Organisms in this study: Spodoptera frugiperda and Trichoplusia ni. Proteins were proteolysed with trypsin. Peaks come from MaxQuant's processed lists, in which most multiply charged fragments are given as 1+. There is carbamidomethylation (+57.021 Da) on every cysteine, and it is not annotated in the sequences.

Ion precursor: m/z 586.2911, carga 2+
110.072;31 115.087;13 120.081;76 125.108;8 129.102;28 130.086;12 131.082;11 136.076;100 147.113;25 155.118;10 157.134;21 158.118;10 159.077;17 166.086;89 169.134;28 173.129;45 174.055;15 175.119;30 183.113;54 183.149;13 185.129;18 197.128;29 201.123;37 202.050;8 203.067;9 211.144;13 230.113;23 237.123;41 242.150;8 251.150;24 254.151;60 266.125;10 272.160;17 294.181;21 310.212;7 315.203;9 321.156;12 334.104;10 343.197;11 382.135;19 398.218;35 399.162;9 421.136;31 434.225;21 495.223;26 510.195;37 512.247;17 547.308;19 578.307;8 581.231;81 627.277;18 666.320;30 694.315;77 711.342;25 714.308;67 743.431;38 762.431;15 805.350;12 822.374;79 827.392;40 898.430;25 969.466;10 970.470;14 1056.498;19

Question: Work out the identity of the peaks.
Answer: 166.086 is y1 +F | 237.123 is y2 +A | 382.135 is b3 +DEH | 510.195 is b4 +Q | 581.231 is b5 +A | 694.315 is b6 +L | 822.374 is b7 +Q | 805.350 is b7-NH3 | 666.320 is a6 | 110.072 is imm(H) | 120.081 is imm(F)

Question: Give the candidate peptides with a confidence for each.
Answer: DEHQALQIAF (prob. 99%)

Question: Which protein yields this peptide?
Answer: Autophagy-related protein 16 isoform X1 (LOC118270050, A0A9R0EKV7, Spodoptera frugiperda), residues 157 to 166 (other genes whose proteins hold it: 2).